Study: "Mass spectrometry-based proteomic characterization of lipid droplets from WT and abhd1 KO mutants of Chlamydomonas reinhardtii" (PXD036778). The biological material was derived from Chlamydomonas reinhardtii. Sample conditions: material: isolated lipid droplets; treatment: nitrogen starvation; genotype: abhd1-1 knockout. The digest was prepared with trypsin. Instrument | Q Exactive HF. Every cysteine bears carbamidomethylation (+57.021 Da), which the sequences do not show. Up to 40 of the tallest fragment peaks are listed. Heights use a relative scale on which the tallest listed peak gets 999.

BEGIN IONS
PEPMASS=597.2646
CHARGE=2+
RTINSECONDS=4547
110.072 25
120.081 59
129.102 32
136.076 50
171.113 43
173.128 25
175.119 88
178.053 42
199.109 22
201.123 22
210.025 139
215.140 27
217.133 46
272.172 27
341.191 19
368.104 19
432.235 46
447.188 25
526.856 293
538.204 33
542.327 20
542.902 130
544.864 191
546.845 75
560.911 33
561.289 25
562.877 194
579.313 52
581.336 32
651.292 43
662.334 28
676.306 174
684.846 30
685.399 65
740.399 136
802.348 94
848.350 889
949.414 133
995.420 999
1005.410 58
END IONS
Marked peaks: {"y1+ +R": 175.119, "y3+ +AW": 432.235, "y4+ +E": 561.289, "y5+ +S(+27.99)": 676.306, "y7+ +GD": 848.350, "y8+ +F": 995.420, "b2+ +TP": 199.109, "a2+": 171.113, "immonium F": 120.081}
Proposed peptide: TPFGDS(+27.99)EAWR
Reliability: highly likely, 90%
Mods: formylation on S6; Elemental formula: C53H72N14O18; Precursor mass error: -0.2 ppm; Source protein: Phospholipid/glycerol acyltransferase domain-containing protein (CHLRE_05g248150v5, A0A2K3DS05); Measured neutral mass: 1192.515 Da; Order not shown by the fragments: T1-P2, G4-D5, A8-W9